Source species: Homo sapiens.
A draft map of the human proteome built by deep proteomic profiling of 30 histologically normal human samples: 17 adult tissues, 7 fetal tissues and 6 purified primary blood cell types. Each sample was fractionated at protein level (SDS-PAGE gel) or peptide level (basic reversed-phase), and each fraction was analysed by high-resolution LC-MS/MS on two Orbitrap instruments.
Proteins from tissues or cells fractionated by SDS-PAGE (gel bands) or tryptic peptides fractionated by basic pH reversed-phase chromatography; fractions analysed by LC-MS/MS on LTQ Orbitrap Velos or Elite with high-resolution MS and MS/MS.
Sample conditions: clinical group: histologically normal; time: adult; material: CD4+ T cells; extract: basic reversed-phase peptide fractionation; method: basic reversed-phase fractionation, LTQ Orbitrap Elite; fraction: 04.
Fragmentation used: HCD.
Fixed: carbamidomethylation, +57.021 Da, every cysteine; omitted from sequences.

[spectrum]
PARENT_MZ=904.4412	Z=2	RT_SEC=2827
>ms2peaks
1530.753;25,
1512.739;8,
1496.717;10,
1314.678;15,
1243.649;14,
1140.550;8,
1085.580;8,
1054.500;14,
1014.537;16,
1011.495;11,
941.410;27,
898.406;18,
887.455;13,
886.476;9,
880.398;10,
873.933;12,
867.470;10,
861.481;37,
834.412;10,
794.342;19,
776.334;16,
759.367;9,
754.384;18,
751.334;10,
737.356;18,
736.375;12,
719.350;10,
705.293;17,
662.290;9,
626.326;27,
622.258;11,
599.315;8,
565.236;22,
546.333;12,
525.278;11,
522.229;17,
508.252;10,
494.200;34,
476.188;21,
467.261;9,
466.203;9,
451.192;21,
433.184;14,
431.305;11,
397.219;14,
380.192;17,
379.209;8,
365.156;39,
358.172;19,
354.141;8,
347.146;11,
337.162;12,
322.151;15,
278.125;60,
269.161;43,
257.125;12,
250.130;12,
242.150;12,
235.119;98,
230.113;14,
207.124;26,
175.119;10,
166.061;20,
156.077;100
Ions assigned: y1 +H 156.077 | y2 +L 269.161 | y3 +Q 397.219 | y4 +Q 525.278 | y5 +T 626.326 | y6 +Q 754.384 | y7 +I 867.470 | y8 +F 1014.537 | y9 +A 1085.580 | y11 +GT 1243.649 | y12 +A 1314.678 | y14 +SE 1530.753 | y15^2 +H 834.412 | b2 +(carb)-PH 278.125 | b3 +S 365.156 | b4 +E 494.200 | b5 +A 565.236 | b6 +G 622.258 | b8 +TA 794.342 | b9 +F 941.410 | b10 +I 1054.500 | y3-18 379.209 | y3-17 380.192 | y4-17 508.252 | y6-18 736.375 | y6-17 737.356 | y14-18 1512.739 | b3-18 347.146 | b4-18 476.188 | b7-18 705.293 | b8-18 776.334 | a2 250.130 | a3 337.162 | a4 466.203 | internal-QT 230.113 | internal-IQ 242.150 | internal-QQ 257.125 | internal-HSE 354.141 | internal-QTQ 358.172
Peptide: (carb)-PHSEAGTAFIQTQQLH [0.99]
PTMs: carbamylation on the N-terminus
Explained intensity: 64%
Order not shown by the fragments: none